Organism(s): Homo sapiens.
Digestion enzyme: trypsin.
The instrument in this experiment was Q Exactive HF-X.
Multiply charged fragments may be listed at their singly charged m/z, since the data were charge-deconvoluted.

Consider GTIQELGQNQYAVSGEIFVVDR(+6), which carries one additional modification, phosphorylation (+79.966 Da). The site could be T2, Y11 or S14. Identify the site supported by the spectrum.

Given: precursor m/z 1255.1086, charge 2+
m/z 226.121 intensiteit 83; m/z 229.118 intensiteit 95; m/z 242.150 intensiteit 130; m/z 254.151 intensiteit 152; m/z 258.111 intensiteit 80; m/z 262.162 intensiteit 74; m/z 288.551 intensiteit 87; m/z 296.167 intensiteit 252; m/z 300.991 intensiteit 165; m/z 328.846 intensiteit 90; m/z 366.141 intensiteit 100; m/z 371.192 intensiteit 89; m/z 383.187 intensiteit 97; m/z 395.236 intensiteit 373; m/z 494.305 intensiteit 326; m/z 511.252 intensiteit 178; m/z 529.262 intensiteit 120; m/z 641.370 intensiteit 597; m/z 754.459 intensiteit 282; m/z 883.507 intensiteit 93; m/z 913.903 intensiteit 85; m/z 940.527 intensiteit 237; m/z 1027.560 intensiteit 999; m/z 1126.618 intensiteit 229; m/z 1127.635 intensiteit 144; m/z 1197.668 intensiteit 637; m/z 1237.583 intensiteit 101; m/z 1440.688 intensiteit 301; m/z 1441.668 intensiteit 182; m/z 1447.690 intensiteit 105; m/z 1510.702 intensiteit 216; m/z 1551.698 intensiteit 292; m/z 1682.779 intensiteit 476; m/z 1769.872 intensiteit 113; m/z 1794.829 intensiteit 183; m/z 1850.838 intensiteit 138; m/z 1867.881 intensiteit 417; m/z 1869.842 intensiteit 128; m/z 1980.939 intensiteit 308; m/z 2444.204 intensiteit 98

Agreement with y9+ at 1027.560, y10+ at 1126.618 and y11+ at 1197.668 is found for Y11 but not for S14. y14+ at 1682.779, y16+ at 1867.881 and y17+ at 1980.939 can be matched with the modification on Y11, but not with it on T2. Site = Y11; peptide = GTIQELGQNQY(ph)AVSGEIFVVDR(+6).

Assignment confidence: almost certain, 99%
Peak labels: 242.150 internal IQ, 254.151 b3-H2O+, 258.111 internal QE, 296.167 y2+, 371.192 internal IQE, 383.187 b4-NH3+, 395.236 y3+, 494.305 y4+, 511.252 b5-H2O+, 529.262 b5+, 641.370 y5+, 754.459 y6+, 883.507 y7+, 940.527 y8+, 1027.560 y9+, 1126.618 y10+, 1197.668 y11+, 1440.688 y12+, 1551.698 b14-H2O+, 1682.779 y14+, 1850.838 b17-H2O+, 1867.881 y16+, 1980.939 y17+